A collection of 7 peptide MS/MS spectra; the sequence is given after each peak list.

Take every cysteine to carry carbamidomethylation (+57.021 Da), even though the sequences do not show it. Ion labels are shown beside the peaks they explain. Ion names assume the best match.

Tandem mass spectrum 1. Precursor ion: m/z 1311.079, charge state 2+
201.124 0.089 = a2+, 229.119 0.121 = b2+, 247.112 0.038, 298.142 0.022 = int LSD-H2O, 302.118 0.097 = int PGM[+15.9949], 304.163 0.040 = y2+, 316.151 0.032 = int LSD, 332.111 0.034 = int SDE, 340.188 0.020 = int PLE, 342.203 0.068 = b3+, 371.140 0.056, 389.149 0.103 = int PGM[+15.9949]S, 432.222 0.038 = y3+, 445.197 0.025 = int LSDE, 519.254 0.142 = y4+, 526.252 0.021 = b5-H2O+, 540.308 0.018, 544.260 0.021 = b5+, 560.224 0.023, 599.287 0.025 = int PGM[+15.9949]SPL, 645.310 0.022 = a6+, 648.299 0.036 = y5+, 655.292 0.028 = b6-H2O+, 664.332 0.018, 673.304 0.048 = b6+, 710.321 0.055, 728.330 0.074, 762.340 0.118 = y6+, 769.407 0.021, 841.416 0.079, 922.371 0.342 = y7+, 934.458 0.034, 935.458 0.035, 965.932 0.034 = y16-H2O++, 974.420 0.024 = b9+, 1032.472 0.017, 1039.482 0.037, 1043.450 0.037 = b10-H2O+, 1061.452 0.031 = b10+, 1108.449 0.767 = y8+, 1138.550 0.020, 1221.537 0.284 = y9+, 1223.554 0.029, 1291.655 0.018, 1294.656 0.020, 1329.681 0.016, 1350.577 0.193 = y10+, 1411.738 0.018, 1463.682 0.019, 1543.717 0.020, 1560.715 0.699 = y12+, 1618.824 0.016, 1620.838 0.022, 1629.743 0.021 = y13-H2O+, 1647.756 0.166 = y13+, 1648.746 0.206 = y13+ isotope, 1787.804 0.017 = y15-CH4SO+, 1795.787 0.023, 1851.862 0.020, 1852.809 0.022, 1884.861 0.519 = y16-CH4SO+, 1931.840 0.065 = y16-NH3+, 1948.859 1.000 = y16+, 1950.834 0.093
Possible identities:
1. DILSDEPGM[+15.9949]SPLEIWCNESQER [0.95]
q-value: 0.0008
Observed mass: 2620.143 Da

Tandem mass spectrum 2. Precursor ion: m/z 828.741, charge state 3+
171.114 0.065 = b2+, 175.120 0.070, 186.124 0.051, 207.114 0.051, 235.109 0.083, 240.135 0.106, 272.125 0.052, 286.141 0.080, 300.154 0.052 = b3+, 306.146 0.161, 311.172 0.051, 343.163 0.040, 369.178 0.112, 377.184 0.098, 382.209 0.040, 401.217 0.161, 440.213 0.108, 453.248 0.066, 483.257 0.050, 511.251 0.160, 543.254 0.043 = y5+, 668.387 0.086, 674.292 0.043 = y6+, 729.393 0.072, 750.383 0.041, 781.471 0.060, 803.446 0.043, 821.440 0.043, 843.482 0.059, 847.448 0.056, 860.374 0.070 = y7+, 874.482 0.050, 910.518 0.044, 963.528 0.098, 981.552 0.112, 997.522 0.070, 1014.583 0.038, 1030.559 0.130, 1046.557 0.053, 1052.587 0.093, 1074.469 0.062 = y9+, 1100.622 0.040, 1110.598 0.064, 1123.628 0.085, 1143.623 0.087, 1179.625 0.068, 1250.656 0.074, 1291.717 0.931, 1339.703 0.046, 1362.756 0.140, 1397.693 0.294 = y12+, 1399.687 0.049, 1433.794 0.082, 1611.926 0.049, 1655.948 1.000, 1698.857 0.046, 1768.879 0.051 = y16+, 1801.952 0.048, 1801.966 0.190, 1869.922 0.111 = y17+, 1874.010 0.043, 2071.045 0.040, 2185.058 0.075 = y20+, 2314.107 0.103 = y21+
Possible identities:
1. GIEDSLTADGKPLLDVWMSHGDK [0.90]
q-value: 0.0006
Observed mass: 2483.201 Da

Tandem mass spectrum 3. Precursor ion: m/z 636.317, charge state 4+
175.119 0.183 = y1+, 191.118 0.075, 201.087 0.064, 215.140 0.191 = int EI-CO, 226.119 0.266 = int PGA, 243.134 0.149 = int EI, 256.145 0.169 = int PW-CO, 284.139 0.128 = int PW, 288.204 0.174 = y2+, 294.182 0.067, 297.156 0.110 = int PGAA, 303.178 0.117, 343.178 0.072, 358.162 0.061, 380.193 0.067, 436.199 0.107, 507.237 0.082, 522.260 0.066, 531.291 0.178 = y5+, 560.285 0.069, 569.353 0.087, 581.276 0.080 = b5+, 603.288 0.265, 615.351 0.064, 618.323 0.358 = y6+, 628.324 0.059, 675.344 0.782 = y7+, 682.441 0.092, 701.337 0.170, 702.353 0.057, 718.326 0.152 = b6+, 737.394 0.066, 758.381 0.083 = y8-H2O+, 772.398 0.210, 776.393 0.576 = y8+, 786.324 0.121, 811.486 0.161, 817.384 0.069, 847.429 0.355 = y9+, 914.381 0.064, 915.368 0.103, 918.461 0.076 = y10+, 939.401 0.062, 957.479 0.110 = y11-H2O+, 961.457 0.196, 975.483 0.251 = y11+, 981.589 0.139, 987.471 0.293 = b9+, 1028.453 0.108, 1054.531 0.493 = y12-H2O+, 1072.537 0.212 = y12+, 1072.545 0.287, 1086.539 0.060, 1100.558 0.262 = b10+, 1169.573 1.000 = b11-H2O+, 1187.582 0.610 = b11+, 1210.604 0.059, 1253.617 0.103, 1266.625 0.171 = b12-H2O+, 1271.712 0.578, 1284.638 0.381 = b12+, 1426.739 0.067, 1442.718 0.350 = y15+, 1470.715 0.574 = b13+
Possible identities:
1. VETHNHPTAISPWPGAATGSGGEIR [0.99]
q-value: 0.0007
Observed mass: 2541.239 Da

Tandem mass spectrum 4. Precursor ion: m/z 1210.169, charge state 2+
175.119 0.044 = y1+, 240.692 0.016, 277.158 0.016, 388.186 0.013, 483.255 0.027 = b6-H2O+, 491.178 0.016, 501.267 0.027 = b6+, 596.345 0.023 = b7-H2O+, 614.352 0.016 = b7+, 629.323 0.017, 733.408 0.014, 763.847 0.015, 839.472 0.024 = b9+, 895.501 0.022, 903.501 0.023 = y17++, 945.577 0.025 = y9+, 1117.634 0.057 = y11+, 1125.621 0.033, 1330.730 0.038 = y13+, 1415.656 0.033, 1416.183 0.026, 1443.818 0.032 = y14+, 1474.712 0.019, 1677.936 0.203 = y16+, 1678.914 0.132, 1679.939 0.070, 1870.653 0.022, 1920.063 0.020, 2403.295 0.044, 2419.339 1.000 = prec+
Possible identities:
1. IGTTGAIQPHINVGDVLVTTASVR [0.90]
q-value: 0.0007
Observed mass: 2418.323 Da

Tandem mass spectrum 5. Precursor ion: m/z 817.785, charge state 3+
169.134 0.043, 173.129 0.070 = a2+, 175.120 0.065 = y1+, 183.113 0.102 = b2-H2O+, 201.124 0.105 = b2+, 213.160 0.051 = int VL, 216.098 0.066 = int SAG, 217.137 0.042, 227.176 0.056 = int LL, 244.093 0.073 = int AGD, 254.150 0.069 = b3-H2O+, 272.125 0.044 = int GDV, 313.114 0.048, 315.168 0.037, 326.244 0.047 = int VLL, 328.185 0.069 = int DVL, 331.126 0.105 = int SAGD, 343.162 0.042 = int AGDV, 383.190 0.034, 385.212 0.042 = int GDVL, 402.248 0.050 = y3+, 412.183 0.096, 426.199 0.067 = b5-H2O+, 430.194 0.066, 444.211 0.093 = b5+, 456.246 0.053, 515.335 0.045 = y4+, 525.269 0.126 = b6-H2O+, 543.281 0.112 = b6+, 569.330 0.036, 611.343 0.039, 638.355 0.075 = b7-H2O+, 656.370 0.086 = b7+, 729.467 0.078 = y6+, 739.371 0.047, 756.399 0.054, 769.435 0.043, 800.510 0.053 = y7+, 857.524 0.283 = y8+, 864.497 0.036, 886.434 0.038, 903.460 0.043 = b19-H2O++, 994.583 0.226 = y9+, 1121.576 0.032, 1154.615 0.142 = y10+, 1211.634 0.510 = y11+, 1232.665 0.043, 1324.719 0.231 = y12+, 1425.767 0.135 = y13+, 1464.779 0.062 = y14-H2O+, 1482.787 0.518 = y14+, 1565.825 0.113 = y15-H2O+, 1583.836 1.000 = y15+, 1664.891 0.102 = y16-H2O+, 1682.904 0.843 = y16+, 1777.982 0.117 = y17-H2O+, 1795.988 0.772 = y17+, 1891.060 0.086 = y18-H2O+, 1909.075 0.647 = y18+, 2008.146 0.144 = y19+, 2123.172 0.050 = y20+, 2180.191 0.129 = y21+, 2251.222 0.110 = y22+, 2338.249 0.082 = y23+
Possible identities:
1. LSAGDVLLVTGTLGCHGATILNLR [0.99]
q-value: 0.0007
Protein's organism: Enterobacter cloacae
Observed mass: 2450.333 Da

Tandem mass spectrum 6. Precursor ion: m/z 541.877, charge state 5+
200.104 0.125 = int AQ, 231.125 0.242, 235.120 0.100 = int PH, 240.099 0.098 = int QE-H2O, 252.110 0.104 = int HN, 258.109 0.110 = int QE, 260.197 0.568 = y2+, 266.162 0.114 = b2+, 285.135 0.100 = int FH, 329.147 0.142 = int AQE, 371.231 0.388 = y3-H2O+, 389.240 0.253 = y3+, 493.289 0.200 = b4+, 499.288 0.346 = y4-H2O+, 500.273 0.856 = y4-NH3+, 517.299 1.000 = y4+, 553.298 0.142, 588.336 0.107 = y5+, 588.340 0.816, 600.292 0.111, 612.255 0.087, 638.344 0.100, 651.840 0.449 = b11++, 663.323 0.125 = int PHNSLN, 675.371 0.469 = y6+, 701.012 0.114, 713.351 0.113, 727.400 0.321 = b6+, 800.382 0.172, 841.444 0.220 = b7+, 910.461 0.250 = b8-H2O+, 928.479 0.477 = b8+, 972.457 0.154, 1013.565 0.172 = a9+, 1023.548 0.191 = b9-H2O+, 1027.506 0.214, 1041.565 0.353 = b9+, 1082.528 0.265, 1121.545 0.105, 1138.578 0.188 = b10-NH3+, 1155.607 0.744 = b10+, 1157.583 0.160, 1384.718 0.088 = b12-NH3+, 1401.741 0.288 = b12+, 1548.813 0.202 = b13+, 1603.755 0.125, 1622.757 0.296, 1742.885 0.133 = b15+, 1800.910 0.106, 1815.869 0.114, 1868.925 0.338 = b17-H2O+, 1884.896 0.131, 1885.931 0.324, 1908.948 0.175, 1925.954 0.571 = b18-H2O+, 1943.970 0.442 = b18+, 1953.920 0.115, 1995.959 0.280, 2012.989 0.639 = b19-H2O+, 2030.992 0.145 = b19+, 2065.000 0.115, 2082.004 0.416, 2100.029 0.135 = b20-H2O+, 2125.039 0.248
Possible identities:
1. KHNLPHNSLNFVFHGGSGSSAQEIK [0.99]
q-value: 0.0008
Observed mass: 2704.349 Da

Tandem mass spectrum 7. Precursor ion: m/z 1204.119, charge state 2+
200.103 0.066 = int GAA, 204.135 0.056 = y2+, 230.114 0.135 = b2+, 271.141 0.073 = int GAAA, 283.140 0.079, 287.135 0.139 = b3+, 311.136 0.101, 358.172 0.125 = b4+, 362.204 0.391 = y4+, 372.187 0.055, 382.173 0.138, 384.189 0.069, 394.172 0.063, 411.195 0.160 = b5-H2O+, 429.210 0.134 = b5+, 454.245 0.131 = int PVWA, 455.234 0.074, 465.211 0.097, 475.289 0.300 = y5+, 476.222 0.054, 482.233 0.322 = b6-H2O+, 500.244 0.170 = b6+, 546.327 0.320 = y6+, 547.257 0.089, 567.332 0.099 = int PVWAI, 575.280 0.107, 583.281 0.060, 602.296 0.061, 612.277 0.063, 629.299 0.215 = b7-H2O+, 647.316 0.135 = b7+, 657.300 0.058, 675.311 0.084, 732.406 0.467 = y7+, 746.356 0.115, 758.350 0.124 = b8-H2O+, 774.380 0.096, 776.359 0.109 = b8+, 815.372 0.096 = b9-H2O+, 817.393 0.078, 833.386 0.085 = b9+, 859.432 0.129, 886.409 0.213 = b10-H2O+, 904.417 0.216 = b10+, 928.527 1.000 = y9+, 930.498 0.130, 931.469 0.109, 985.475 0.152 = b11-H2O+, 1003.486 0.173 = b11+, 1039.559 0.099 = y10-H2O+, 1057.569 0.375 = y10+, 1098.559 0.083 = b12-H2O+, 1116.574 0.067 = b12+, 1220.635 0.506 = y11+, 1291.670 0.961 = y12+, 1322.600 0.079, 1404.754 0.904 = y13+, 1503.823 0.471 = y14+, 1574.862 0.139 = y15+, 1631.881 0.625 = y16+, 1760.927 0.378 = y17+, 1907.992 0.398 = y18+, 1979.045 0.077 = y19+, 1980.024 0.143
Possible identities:
1. TQGAAAFEGAVIAYEPVWAIGTGK [0.99]
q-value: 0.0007
Protein's organism: Enterobacter cloacae
Observed mass: 2406.223 Da

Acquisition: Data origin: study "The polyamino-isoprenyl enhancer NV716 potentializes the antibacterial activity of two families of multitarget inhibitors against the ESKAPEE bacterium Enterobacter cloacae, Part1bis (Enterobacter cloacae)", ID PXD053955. Origin (species): Enterobacter cloacae. The study tests whether the membrane-permeabilizing enhancer NV716 lets oxadiazolone (OX) and cyclipostin/cyclophostin (CyC) inhibitors act on Enterobacter cloacae. It identifies their protein targets by click-chemistry activity-based protein profiling. Cultures were treated with alkyne probes iBPyneOX or CyC32yne plus NV716, or DMSO plus NV716 as the control. Biotin-clicked proteins were enriched on streptavidin and compared by label-free quantification. The proteins were cleaved with trypsin. Run on Q Exactive Plus. Fragments with a clear isotope pattern were recalculated as singly charged ions.